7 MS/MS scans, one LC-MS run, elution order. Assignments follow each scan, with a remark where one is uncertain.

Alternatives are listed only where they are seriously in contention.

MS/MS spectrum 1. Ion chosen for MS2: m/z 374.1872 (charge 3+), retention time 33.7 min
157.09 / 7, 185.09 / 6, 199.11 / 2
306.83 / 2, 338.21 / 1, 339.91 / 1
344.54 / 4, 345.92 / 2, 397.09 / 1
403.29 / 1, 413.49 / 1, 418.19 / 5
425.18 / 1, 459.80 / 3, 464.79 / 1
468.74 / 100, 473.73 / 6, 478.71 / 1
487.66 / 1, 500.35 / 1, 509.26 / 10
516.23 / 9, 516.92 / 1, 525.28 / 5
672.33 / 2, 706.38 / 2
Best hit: ALTYC(cam)DLHK [99%]
Mass error: +1.3 ppm
Matched intensity: 78%
Order not fixed by the main ion series: Y4-D6, L7-K9
Matched peaks:
* 157.09 = a2
* 185.09 = b2
* 199.11 = y3^2
* 418.19 = y6^2
* 459.80 = y7-H2O^2
* 468.74 = y7^2
* 516.23 = y8-H2O^2
* 525.28 = y8^2

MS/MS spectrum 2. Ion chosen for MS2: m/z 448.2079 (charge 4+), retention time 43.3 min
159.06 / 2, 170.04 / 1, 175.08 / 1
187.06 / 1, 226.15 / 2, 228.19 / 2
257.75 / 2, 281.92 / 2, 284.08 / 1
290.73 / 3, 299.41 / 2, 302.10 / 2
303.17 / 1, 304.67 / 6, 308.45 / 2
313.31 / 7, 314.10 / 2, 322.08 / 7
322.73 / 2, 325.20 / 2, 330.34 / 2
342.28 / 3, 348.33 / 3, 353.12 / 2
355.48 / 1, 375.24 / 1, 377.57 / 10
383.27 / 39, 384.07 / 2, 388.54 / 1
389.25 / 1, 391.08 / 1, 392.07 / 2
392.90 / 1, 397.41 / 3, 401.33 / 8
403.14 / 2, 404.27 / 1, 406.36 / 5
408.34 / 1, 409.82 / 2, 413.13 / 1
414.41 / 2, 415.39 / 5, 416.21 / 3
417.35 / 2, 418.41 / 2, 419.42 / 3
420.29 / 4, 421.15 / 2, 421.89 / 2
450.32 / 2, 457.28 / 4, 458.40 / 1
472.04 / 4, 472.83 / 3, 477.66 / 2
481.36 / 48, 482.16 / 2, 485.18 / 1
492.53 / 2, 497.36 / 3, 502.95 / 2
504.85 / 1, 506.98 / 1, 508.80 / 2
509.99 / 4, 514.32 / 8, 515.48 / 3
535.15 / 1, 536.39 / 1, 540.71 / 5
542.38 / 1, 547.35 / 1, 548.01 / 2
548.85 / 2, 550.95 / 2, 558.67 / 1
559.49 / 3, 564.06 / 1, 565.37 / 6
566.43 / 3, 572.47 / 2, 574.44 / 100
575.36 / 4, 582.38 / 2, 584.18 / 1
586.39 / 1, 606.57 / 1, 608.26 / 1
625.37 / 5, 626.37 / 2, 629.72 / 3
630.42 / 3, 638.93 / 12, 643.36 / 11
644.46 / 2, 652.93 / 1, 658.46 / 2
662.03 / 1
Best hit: KVNDGEWC(cam)HVDFQR [99%]
Mass error: +1.3 ppm
Matched intensity: 57%
Order not fixed by the main ion series: K1-V2, C8-R14
Matched peaks:
* 159.06 = Imm-W
* 228.19 = b2
* 325.20 = b3-NH3
* 342.28 = b3
* 377.57 = y8-H2O^3 or y8-NH3^3
* 383.27 = y8^3
* 457.28 = b4
* 458.40 = b4 isotope
* 481.36 = y7^2
* 514.32 = b5
* 515.48 = b5 isotope
* 574.44 = y8^2
* 625.37 = b6-H2O
* 626.37 = b6-H2O isotope
* 638.93 = y9^2
* 643.36 = b6
* 644.46 = b6 isotope

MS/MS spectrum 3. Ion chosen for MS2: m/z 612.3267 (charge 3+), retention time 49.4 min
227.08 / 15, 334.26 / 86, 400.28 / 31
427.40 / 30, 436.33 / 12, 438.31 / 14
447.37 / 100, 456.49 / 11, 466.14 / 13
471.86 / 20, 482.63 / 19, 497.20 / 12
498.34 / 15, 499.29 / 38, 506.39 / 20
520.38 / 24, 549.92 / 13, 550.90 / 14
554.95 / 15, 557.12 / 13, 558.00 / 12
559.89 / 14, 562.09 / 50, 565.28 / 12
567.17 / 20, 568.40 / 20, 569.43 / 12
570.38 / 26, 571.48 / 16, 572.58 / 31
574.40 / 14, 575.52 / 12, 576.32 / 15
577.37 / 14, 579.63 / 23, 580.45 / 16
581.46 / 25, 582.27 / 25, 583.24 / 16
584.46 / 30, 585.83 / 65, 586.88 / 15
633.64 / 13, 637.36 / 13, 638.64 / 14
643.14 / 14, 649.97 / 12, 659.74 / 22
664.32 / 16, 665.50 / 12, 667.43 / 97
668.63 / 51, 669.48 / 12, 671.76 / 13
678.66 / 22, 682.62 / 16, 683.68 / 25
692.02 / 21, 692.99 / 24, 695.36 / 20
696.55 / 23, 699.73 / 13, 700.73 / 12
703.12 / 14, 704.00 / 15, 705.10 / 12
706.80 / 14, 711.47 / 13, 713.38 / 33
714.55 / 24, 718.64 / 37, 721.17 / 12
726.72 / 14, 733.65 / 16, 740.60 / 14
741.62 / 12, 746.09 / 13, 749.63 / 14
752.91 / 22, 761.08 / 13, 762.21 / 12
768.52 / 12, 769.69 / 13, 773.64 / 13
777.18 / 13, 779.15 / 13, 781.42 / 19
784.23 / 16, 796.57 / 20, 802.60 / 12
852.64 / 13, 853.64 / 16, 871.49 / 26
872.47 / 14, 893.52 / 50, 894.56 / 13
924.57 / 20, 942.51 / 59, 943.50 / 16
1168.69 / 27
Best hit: TEGALQISAAPEPAVAPGR [99%]
Mass error: -0.1 ppm
Matched intensity: 43%
Source protein: SH3 and multiple ankyrin repeat domains protein 2 (Shank2, Q80Z38)
Organism: Mus musculus
Order not fixed by the main ion series: T1-L5, Q6-I7, S8-A9, A16-P17, G18-R19
Matched peaks:
* 334.26 = y7^2
* 400.28 = y4
* 427.40 = b9-H2O^2
* 436.33 = b9^2
* 447.37 = y9^2
* 471.86 = b10^2
* 499.29 = y5
* 520.38 = b11^2
* 562.09 = y12^2
* 570.38 = y6
* 633.64 = b13^2
* 667.43 = y7
* 668.63 = y7 isotope
* 682.62 = y14^2
* 695.36 = b7-H2O
* 713.38 = b7
* 718.64 = b15^2
* 796.57 = y8
* 802.60 = b17^2
* 871.49 = b9
* 872.47 = b9 isotope
* 893.52 = y9
* 894.56 = y9 isotope
* 942.51 = b10
* 943.50 = b10 isotope
* 1168.69 = b12

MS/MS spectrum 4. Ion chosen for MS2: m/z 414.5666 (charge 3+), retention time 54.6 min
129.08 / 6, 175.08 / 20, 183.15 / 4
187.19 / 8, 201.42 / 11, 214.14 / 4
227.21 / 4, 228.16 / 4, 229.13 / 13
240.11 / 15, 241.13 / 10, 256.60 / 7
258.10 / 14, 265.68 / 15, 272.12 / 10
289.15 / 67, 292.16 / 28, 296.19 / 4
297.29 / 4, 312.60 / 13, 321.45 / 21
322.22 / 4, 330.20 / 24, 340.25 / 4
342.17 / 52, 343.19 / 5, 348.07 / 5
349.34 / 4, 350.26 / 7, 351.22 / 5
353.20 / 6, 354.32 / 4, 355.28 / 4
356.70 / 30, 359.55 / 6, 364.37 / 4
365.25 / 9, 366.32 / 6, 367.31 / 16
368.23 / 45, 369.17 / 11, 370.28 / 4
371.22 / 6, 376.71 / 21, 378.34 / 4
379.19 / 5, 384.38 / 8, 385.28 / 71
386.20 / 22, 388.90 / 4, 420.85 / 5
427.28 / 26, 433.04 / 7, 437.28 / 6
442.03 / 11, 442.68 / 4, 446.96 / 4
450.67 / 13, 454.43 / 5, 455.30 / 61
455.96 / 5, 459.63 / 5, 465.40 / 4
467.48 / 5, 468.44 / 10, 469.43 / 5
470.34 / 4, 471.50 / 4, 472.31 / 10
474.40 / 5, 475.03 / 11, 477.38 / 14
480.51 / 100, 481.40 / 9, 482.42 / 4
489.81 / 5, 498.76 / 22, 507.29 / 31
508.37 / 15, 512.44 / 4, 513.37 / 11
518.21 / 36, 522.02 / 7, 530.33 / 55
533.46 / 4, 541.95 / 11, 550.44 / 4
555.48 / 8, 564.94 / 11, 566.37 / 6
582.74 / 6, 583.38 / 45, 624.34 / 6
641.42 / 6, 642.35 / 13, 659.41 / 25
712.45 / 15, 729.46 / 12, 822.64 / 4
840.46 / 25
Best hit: LDLLQEQLNR [99%]
Mass error: +0.3 ppm
Matched intensity: 48%
Order not fixed by the main ion series: none
Matched peaks:
* 175.08 = y1
* 229.13 = b2
* 265.68 = y4^2
* 272.12 = y2-NH3
* 289.15 = y2
* 292.16 = b5^2
* 330.20 = y5^2
* 342.17 = b3
* 356.70 = b6^2
* 385.28 = y3-NH3 or y6-H2O^2
* 427.28 = a4
* 437.28 = b4-H2O
* 450.67 = y7^2
* 455.30 = b4
* 468.44 = b8-H2O^2
* 477.38 = b8^2
* 507.29 = y8^2
* 530.33 = y4
* 564.94 = y9^2
* 583.38 = b5
* 642.35 = y5-NH3
* 659.41 = y5
* 712.45 = b6
* 840.46 = b7

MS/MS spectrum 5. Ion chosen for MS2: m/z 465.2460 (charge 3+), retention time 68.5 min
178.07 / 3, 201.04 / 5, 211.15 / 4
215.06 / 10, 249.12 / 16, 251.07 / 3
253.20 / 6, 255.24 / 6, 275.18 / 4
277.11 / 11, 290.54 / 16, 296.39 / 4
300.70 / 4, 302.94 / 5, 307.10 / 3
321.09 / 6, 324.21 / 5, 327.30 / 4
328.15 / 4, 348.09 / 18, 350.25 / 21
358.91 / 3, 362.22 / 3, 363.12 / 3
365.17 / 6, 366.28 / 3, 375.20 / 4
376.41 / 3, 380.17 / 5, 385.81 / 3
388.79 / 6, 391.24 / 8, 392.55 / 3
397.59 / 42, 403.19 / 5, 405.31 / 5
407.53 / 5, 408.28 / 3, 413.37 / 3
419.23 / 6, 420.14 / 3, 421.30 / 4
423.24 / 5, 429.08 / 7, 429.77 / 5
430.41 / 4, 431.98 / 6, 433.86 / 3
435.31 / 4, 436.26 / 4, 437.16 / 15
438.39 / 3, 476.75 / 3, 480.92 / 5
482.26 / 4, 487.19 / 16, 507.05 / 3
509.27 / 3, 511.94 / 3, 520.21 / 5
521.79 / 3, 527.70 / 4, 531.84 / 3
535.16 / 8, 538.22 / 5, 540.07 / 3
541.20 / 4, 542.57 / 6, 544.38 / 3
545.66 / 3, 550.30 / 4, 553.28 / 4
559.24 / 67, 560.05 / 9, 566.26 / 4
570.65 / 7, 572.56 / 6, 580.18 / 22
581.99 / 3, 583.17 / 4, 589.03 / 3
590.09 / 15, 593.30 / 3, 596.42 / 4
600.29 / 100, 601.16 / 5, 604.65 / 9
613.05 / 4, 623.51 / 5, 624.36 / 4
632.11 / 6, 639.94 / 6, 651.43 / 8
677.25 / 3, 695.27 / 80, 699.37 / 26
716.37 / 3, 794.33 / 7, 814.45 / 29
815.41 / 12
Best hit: YIPLIVDIC(cam)C(cam)K [98%]
Mass error: +1.2 ppm
Matched intensity: 57%
Order not fixed by the main ion series: Y1-I2, P3-L4, I8-C9, C10-K11
Matched peaks:
* 249.12 = a2
* 277.11 = b2
* 290.54 = y4^2
* 307.10 = y2
* 348.09 = y5^2
* 350.25 = b6^2
* 397.59 = y6^2
* 487.19 = b4
* 535.16 = b9-H2O^2
* 559.24 = y9^2
* 580.18 = y4
* 600.29 = b5
* 601.16 = b5 isotope
* 695.27 = y5
* 699.37 = b6
* 794.33 = y6
* 814.45 = b7
* 815.41 = b7 isotope

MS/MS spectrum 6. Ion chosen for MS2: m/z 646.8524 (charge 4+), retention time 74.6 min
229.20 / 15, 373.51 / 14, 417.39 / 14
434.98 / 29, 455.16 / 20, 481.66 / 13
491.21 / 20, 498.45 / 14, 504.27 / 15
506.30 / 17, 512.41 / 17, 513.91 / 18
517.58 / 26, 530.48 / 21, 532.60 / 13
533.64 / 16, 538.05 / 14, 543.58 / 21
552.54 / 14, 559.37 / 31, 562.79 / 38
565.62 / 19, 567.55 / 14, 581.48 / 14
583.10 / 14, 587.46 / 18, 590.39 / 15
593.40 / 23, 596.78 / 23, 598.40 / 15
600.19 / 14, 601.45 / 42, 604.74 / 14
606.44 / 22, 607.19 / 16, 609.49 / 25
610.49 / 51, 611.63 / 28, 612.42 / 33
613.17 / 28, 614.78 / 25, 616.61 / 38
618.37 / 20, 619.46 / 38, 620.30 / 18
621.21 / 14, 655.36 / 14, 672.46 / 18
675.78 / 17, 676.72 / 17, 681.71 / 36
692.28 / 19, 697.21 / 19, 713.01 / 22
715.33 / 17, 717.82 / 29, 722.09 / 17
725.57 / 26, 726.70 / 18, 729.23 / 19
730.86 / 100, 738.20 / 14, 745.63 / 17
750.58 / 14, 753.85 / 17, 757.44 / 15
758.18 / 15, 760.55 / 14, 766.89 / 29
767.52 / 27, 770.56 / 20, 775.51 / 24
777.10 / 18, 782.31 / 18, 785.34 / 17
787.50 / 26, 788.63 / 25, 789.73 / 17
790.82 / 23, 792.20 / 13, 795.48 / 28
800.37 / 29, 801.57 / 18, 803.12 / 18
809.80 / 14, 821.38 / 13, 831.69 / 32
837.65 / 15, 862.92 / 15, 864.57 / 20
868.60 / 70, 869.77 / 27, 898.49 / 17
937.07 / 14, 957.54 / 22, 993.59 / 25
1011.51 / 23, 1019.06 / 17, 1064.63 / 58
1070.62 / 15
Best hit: AEVQNLGGELIVSGLDSATSLIQAAK [90%]
Mass error: +1.9 ppm
Matched intensity: 18%
Order not fixed by the main ion series: A1-L6, G8-E9, S13-A18, T19-L21, Q23-K26
Matched peaks:
* 417.39 = y4
* 530.48 = y5
* 612.42 = b12^2
* 655.36 = b6
* 681.71 = y14^2
* 730.86 = y15^2
* 787.50 = y16^2
* 831.69 = y8
* 868.60 = b18-H2O^2
* 898.49 = b9
* 937.07 = y19^2
* 1011.51 = b10

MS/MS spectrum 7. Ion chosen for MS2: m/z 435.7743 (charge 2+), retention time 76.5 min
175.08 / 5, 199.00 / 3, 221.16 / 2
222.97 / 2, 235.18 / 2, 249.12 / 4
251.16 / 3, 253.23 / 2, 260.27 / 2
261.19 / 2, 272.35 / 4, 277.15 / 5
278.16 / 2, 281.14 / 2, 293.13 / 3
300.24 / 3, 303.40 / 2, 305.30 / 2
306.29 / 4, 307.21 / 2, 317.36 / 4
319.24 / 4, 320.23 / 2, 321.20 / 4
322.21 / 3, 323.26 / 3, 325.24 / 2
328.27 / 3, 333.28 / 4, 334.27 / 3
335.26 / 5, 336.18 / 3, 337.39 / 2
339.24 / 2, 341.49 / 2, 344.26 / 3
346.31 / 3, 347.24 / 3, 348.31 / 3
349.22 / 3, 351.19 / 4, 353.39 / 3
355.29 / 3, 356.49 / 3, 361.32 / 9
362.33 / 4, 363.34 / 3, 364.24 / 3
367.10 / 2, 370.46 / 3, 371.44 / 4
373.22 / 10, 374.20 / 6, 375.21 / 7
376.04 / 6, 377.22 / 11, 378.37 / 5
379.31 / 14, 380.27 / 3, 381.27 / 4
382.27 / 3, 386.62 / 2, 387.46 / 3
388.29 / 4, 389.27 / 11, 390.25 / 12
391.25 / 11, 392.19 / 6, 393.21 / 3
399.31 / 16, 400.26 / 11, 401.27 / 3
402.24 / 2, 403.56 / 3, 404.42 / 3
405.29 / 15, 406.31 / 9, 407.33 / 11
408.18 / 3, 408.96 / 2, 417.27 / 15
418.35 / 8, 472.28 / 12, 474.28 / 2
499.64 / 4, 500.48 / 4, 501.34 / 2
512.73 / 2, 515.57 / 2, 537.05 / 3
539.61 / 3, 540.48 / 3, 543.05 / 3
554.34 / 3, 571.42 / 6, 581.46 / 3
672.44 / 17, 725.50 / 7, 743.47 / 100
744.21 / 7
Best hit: none found

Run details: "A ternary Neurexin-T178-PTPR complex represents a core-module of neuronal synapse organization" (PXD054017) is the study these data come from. Species listed for the study: Mus musculus and Rattus norvegicus. Sample details: material: brain membrane fraction; treatment: affinity purification with anti-TAFA1; method: Orbitrap Elite, CID top10. The enzyme used for digestion was trypsin. How were the ions fragmented? By CID. Fragments were measured at unit resolution, so match them within 0.5 m/z.